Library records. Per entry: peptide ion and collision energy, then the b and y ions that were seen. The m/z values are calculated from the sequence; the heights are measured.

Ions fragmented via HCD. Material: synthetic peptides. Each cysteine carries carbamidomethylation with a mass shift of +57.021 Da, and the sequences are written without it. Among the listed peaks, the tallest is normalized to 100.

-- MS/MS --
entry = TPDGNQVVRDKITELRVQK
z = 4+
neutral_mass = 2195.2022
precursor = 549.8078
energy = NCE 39
- moz = 999.558, h = 10, ion = y17++
- moz = 986.599, h = 8, ion = y8+
- moz = 942.045, h = 8, ion = y16++
- moz = 873.515, h = 37, ion = y7+
- moz = 856.513, h = 16, ion = y14++
- moz = 792.483, h = 12, ion = y13++
- moz = 772.468, h = 13, ion = y6+
- moz = 742.949, h = 15, ion = y12++
- moz = 693.415, h = 5, ion = y11++
- moz = 666.708, h = 16, ion = y17+++
- moz = 643.425, h = 17, ion = y5+
- moz = 641.353, h = 5, ion = b17+++
- moz = 628.366, h = 10, ion = y16+++
- moz = 609.358, h = 5, ion = y15+++
- moz = 571.344, h = 5, ion = y14+++
- moz = 530.341, h = 5, ion = y4+
- moz = 495.635, h = 3, ion = y12+++
- moz = 437.261, h = 9, ion = y7++
- moz = 374.240, h = 5, ion = y3+
- moz = 372.236, h = 7, ion = y9+++
- moz = 322.216, h = 14, ion = y5++
- moz = 199.108, h = 23, ion = b2+
- moz = 147.113, h = 100, ion = y1+

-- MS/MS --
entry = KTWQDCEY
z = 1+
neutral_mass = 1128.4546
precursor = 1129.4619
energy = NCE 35
- moz = 1001.367, h = 3, ion = y7+
- moz = 948.388, h = 36, ion = b7+
- moz = 900.319, h = 16, ion = y6+
- moz = 819.345, h = 21, ion = b6+
- moz = 714.240, h = 21, ion = y5+
- moz = 659.315, h = 100, ion = b5+
- moz = 586.181, h = 10, ion = y4+
- moz = 544.288, h = 34, ion = b4+
- moz = 471.154, h = 40, ion = y3+
- moz = 416.229, h = 24, ion = b3+
- moz = 311.124, h = 12, ion = y2+
- moz = 230.150, h = 27, ion = b2+
- moz = 182.081, h = 9, ion = y1+

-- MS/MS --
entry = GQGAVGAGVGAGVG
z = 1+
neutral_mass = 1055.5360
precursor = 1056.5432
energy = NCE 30
- moz = 981.511, h = 34, ion = b13+
- moz = 882.443, h = 44, ion = b12+
- moz = 825.421, h = 50, ion = b11+
- moz = 754.384, h = 41, ion = b10+
- moz = 743.405, h = 14, ion = y10+
- moz = 697.363, h = 98, ion = b9+
- moz = 644.336, h = 75, ion = y9+
- moz = 598.294, h = 100, ion = b8+
- moz = 587.315, h = 25, ion = y8+
- moz = 516.278, h = 76, ion = y7+
- moz = 470.236, h = 72, ion = b6+
- moz = 459.256, h = 26, ion = y6+
- moz = 413.214, h = 100, ion = b5+
- moz = 360.188, h = 41, ion = y5+
- moz = 314.146, h = 84, ion = b4+
- moz = 303.166, h = 11, ion = y4+
- moz = 243.109, h = 23, ion = b3+
- moz = 232.129, h = 8, ion = y3+
- moz = 186.087, h = 30, ion = b2+
- moz = 175.108, h = 7, ion = y2+

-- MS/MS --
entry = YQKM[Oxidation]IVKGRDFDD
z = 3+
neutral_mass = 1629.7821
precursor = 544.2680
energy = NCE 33
- moz = 1211.573, h = 3, ion = y10+
- moz = 1064.537, h = 14, ion = y9+
- moz = 951.453, h = 15, ion = y8+
- moz = 852.385, h = 51, ion = y7+
- moz = 779.412, h = 3, ion = b6+
- moz = 749.380, h = 5, ion = b12++
- moz = 734.367, h = 29, ion = y12++
- moz = 724.290, h = 53, ion = y6+
- moz = 691.866, h = 3, ion = b11++
- moz = 680.344, h = 10, ion = b5+
- moz = 670.337, h = 100, ion = y11++
- moz = 667.268, h = 2, ion = y5+
- moz = 618.332, h = 3, ion = b10++
- moz = 606.290, h = 24, ion = y10++
- moz = 567.260, h = 8, ion = b4+
- moz = 532.772, h = 3, ion = y9++
- moz = 476.230, h = 7, ion = y8++
- moz = 426.696, h = 15, ion = y7++
- moz = 420.224, h = 5, ion = b3+
- moz = 396.140, h = 3, ion = y3+
- moz = 340.675, h = 3, ion = b5++
- moz = 292.129, h = 31, ion = b2+
- moz = 284.133, h = 3, ion = b4++
- moz = 249.072, h = 7, ion = y2+
- moz = 134.045, h = 15, ion = y1+

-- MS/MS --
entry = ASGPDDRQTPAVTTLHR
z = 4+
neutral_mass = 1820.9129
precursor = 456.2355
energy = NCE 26
- moz = 1025.465, h = 5, ion = b10+
- moz = 928.412, h = 1, ion = b9+
- moz = 894.516, h = 25, ion = y8+
- moz = 803.918, h = 7, ion = y14++
- moz = 797.463, h = 17, ion = y7+
- moz = 755.878, h = 6, ion = b15++
- moz = 755.392, h = 10, ion = y13++
- moz = 726.426, h = 37, ion = y6+
- moz = 697.879, h = 6, ion = y12++
- moz = 640.365, h = 2, ion = y11++
- moz = 627.357, h = 100, ion = y5+
- moz = 598.289, h = 1, ion = b12++
- moz = 584.299, h = 37, ion = y16+++
- moz = 555.289, h = 68, ion = y15+++
- moz = 549.941, h = 4, ion = b16+++
- moz = 548.755, h = 12, ion = b11++
- moz = 536.281, h = 42, ion = y14+++
- moz = 526.310, h = 52, ion = y4+
- moz = 513.236, h = 13, ion = b10++
- moz = 503.930, h = 6, ion = y13+++
- moz = 498.285, h = 3, ion = y9++
- moz = 465.588, h = 11, ion = y12+++
- moz = 464.710, h = 3, ion = b9++
- moz = 447.761, h = 55, ion = y8++
- moz = 425.262, h = 27, ion = y3+
- moz = 363.716, h = 12, ion = y6++
- moz = 314.182, h = 25, ion = y5++
- moz = 312.178, h = 22, ion = y2+
- moz = 298.843, h = 4, ion = y8+++
- moz = 263.658, h = 8, ion = y4++
- moz = 213.135, h = 3, ion = y3++
- moz = 175.119, h = 9, ion = y1+
- moz = 159.076, h = 33, ion = b2+

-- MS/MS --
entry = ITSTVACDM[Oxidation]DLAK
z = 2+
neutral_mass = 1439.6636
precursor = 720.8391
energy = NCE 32
- moz = 1327.587, h = 8, ion = y12+
- moz = 1226.539, h = 38, ion = y11+
- moz = 1139.507, h = 15, ion = y10+
- moz = 1038.459, h = 30, ion = y9+
- moz = 939.391, h = 100, ion = y8+
- moz = 868.354, h = 38, ion = y7+
- moz = 708.323, h = 13, ion = y6+
- moz = 593.296, h = 11, ion = y5+
- moz = 519.733, h = 3, ion = y9++
- moz = 502.287, h = 3, ion = b5+
- moz = 470.199, h = 4, ion = y8++
- moz = 446.261, h = 6, ion = y4+
- moz = 434.681, h = 2, ion = y7++
- moz = 403.219, h = 3, ion = b4+
- moz = 331.234, h = 8, ion = y3+
- moz = 218.150, h = 10, ion = y2+
- moz = 215.139, h = 34, ion = b2+
- moz = 147.113, h = 6, ion = y1+

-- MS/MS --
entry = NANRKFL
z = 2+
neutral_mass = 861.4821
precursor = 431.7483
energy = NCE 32
- moz = 748.446, h = 70, ion = y6+
- moz = 731.395, h = 18, ion = b6+
- moz = 677.409, h = 100, ion = y5+
- moz = 584.326, h = 87, ion = b5+
- moz = 456.231, h = 26, ion = b4+
- moz = 374.727, h = 71, ion = y6++
- moz = 366.201, h = 88, ion = b6++
- moz = 339.208, h = 30, ion = y5++
- moz = 279.170, h = 59, ion = y2+
- moz = 186.087, h = 25, ion = b2+
- moz = 132.102, h = 35, ion = y1+

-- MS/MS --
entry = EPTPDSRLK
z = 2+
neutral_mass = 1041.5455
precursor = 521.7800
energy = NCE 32
- moz = 896.447, h = 2, ion = b8+
- moz = 816.457, h = 19, ion = y7+
- moz = 715.410, h = 76, ion = y6+
- moz = 618.357, h = 18, ion = y5+
- moz = 503.330, h = 52, ion = y4+
- moz = 457.259, h = 7, ion = y8++
- moz = 416.298, h = 4, ion = y3+
- moz = 408.732, h = 24, ion = y7++
- moz = 358.208, h = 100, ion = y6++
- moz = 328.150, h = 3, ion = b3+
- moz = 309.682, h = 1, ion = y5++
- moz = 260.197, h = 4, ion = y2+
- moz = 227.103, h = 4, ion = b2+
- moz = 147.113, h = 11, ion = y1+

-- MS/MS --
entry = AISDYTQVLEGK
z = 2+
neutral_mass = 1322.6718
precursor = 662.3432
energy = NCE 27
- moz = 1139.558, h = 100, ion = y10+
- moz = 1052.526, h = 16, ion = y9+
- moz = 937.499, h = 17, ion = y8+
- moz = 878.425, h = 3, ion = b8+
- moz = 779.357, h = 1, ion = b7+
- moz = 774.436, h = 23, ion = y7+
- moz = 673.388, h = 8, ion = y6+
- moz = 626.825, h = 2, ion = y11++
- moz = 570.283, h = 3, ion = y10++
- moz = 550.251, h = 2, ion = b5+
- moz = 545.329, h = 7, ion = y5+
- moz = 469.253, h = 3, ion = y8++
- moz = 446.261, h = 12, ion = y4+
- moz = 387.187, h = 4, ion = b4+
- moz = 333.177, h = 10, ion = y3+
- moz = 272.160, h = 5, ion = b3+
- moz = 204.134, h = 12, ion = y2+
- moz = 185.128, h = 33, ion = b2+

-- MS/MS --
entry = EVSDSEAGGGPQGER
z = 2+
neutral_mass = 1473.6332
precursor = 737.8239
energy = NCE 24
- moz = 1300.529, h = 2, ion = b14+
- moz = 1246.529, h = 28, ion = y13+
- moz = 1159.497, h = 12, ion = y12+
- moz = 1114.465, h = 4, ion = b12+
- moz = 1044.470, h = 18, ion = y11+
- moz = 957.438, h = 22, ion = y10+
- moz = 889.353, h = 5, ion = b10+
- moz = 832.332, h = 5, ion = b9+
- moz = 828.396, h = 75, ion = y9+
- moz = 775.310, h = 5, ion = b8+
- moz = 757.359, h = 100, ion = y8+
- moz = 718.289, h = 16, ion = b7+
- moz = 700.337, h = 29, ion = y7+
- moz = 673.303, h = 3, ion = y14++
- moz = 647.252, h = 12, ion = b6+
- moz = 643.316, h = 24, ion = y6+
- moz = 623.768, h = 34, ion = y13++
- moz = 586.294, h = 19, ion = y5+
- moz = 580.252, h = 3, ion = y12++
- moz = 522.739, h = 5, ion = y11++
- moz = 518.209, h = 6, ion = b5+
- moz = 489.242, h = 1, ion = y4+
- moz = 431.177, h = 7, ion = b4+
- moz = 361.183, h = 23, ion = y3+
- moz = 316.150, h = 5, ion = b3+
- moz = 304.162, h = 4, ion = y2+
- moz = 229.118, h = 17, ion = b2+
- moz = 175.119, h = 8, ion = y1+